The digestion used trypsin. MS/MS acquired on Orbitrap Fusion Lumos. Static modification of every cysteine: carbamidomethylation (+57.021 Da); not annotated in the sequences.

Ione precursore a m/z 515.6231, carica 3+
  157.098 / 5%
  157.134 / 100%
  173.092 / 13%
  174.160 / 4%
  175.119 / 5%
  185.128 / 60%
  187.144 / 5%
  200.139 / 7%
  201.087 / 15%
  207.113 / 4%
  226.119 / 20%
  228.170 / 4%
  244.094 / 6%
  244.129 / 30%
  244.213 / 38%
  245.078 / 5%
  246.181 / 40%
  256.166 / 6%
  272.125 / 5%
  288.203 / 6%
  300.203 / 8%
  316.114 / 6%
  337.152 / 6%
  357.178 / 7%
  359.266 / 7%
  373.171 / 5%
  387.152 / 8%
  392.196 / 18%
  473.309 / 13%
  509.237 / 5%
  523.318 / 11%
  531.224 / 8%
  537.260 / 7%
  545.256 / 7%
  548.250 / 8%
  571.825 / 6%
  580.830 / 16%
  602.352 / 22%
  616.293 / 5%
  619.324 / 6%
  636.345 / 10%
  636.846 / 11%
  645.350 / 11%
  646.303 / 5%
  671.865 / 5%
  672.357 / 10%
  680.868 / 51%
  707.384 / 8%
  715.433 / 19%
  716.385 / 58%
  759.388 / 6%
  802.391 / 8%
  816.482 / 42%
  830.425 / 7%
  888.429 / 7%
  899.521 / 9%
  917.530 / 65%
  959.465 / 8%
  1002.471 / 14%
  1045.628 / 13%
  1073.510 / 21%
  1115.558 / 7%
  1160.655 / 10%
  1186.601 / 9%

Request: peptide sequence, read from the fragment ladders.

For the precursor at m/z 515.6231 in charge state 3+, the neutral mass is 1543.847 Da.

The y ions, taken from the C-terminus, build up from water plus a proton (19.018):
y2 246.181: +227.163 = maybe K + V; order not shown
y3 359.266: +113.085 = L/I
y4 473.309: +114.043 = N
y5 602.352: +129.043 = E
y6 715.433: +113.081 = L/I
y7 816.482: +101.049 = T
y8 917.530: +101.048 = T
y9 1045.628: +128.098 = K
y10 1160.655: +115.027 = D
Spacing between the final y ion and MH+: 384.20 = a gap, not read here

For the b series, read from the N-terminus and start from a proton (1.007):
b2 185.128: +184.121 = maybe A + L/I; order not shown
b3 256.166: +71.038 = A
b? 830.425: +574.259 = a gap, not read here
b? 1186.601: +356.176 = a gap, not read here
Last b -> MH+ - H2O (whole peptide): 340.24 = a gap, not read here

Joining the ladders at b 256.166 and y 1160.655: 129.04 = E

Combined: (184.121 Da)AEDKTTLENL(227.163 Da). These steps give only the mass of each gap. Read L as L or I.

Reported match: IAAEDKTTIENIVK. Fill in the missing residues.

Gap 184.121 -> IA (184.121)
Gap 227.163 -> VK (227.163)
The peptide's calculated mass is 1543.846 Da.

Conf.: high
Ion assignments:
ion	m/z
y2	246.18
y3	359.27
y4	473.31
y5	602.35
y6	715.43
y7	816.48
y8	917.53
y9	1045.63
y9 2+	523.32
y10	1160.66
y10 2+	580.83
y11 2+	645.35
y12 2+	680.87
y13 2+	716.39
b2	185.13
b3	256.17
b8	830.43
b11	1186.60
y8-H2O	899.52
y10-H2O 2+	571.83
y11-H2O 2+	636.35
y12-H2O 2+	671.87
y12-NH3 2+	672.36
y13-H2O 2+	707.38
a2	157.13
a3	228.17
internal AE-CO	173.09
internal AE	201.09
internal EN	244.09
internal DK	244.13
internal ED	245.08
internal AAE	272.13
internal AED	316.11
internal IEN	357.18
internal EDK	373.17
internal AAED	387.15
y11-H2O 2+ iso1	636.85